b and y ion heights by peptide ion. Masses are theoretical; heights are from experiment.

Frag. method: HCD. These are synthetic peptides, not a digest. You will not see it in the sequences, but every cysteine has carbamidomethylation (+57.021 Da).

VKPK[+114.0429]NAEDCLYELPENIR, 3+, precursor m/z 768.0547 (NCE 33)
175.119 90 y1
228.171 120 b2
288.203 30 y2
314.674 130 y5 2+
371.216 20 y6 2+
402.246 100 y3
441.246 10 b7 2+
498.759 20 b8 2+
531.289 60 y4
567.361 20 b4
578.774 30 b9 2+
628.341 999 y5
635.316 30 b10 2+
716.848 10 b11 2+
741.425 360 y6
870.468 410 y7
881.484 30 b7
996.511 60 b8
1033.531 400 y8
1037.997 30 y16 2+
1146.615 50 y9
1156.542 50 b9
1269.626 50 b10
1306.646 30 y10
1561.732 10 b12

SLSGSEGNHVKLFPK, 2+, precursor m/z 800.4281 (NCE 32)
147.113 120 y1
201.123 230 b2
244.166 999 y2
288.155 30 b3
391.234 270 y3
432.209 30 b5
504.318 60 y4
584.827 50 y10 2+
605.315 60 b12 2+
628.343 30 y11 2+
632.413 140 y5
656.854 160 y12 2+
678.849 60 b13 2+
700.370 400 y13 2+
727.375 20 b14 2+
731.481 60 y6
756.912 30 y14 2+
868.540 60 y7
869.375 110 b9
968.443 140 b10
982.583 30 y8
1039.605 120 y9
1096.538 100 b11
1168.647 50 y10
1209.622 130 b12
1255.679 50 y11
1312.701 70 y12
1356.691 430 b13
1399.733 140 y13

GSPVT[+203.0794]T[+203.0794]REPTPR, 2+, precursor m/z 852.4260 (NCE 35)
175.119 150 y1
242.114 30 b3
272.172 170 y2
341.182 20 b4
470.272 999 y4
530.275 30 y7 2+
599.315 100 y5
682.339 50 y8 2+
755.416 20 y6
780.399 160 y10 2+
1234.580 220 b8
1363.670 20 y8

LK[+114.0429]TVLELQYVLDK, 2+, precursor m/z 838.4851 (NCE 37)
147.113 480 y1
262.140 999 y2
356.229 759 b2
375.224 979 y3
399.740 60 b6 2+
456.282 120 b7 2+
457.277 559 b3
474.292 809 y4
504.274 230 y8 2+
556.345 410 b4
637.356 869 y5
669.429 100 b5
765.414 390 y6
798.472 360 b6
878.498 539 y7
911.556 160 b7
1007.541 509 y8
1039.615 160 b8
1120.625 819 y9
1202.678 60 b9
1219.693 400 y10
1320.741 749 y11

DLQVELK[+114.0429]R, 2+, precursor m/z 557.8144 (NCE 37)
175.119 300 y1
229.118 390 b2
357.177 280 b3
417.257 200 y2
456.245 30 b4
530.341 410 y3
659.383 939 y4
758.452 999 y5
886.510 340 y6